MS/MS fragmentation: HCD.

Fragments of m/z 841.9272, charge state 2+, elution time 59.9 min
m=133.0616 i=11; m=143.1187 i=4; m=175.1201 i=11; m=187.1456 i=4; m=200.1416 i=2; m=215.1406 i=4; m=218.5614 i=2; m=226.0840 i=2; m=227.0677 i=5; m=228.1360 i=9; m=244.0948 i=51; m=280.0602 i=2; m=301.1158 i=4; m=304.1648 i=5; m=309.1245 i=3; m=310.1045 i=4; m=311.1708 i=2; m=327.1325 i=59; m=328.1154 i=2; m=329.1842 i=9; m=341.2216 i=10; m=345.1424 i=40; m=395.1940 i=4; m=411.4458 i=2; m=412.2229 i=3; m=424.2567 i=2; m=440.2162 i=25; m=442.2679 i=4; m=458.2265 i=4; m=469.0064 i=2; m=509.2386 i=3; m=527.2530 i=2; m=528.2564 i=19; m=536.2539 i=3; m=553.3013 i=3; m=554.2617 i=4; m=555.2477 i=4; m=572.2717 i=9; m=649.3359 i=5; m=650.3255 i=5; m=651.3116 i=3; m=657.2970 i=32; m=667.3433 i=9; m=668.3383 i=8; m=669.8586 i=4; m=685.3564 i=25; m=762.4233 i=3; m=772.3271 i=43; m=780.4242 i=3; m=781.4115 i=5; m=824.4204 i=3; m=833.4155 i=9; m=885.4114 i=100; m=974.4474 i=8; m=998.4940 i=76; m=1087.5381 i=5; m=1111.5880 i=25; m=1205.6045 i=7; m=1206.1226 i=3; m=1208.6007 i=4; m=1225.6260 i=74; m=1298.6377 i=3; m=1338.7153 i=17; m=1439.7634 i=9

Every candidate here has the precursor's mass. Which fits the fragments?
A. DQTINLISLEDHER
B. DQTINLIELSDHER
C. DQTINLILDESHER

Answer: C, DQTINLILDESHER. Matched fragment ions of the b and y series: 14 for A, 14 for B and 17 for C.

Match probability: 0.99
Identified fragments:
175.12	y1
304.16	y2
528.26	y4
657.30	y5
772.33	y6
885.41	y7
998.49	y8
1111.59	y9
1225.63	y10
1338.72	y11
669.86	y11^2+
1439.76	y12
244.09	b2
345.14	b3
458.23	b4
572.27	b5
685.36	b6
1208.60	y10-17
226.08	b2-18
227.07	b2-17
327.13	b3-18
328.12	b3-17
440.22	b4-18
554.26	b5-18
555.25	b5-17
667.34	b6-18
780.42	b7-18
781.41	b7-17
833.42	prec-17^2+
187.15	internal TI-28
200.14	internal IN-28
215.14	internal TI
228.14	internal IN
311.17	internal TIN-18
329.18	internal TIN
341.22	internal INL
442.27	internal TINL